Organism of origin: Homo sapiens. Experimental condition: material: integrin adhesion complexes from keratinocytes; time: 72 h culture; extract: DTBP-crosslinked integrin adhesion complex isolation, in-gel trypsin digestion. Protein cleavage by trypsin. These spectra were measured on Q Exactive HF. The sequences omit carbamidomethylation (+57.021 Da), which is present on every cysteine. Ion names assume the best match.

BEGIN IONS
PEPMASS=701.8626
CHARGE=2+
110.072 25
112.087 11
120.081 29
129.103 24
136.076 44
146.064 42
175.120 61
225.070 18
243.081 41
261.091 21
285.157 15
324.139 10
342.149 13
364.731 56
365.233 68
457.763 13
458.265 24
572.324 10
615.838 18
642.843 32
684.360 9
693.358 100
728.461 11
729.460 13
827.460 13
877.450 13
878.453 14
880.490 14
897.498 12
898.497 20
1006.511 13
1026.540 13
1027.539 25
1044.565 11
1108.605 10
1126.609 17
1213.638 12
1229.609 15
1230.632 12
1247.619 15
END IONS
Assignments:
112.09  immonium R-17
146.06  a1
175.12  y1
243.08  b2-18
261.09  b2
285.16  internal ING
342.15  b3-18
364.73  y6^2+
457.76  y8^2+
728.46  y6
897.50  y8-17
1026.54  y9-17
Candidate peptides: {"(ac)-MSVEADINGLRR": "35%", "none of these": "65%"}
Measured neutral mass: 1401.711 Da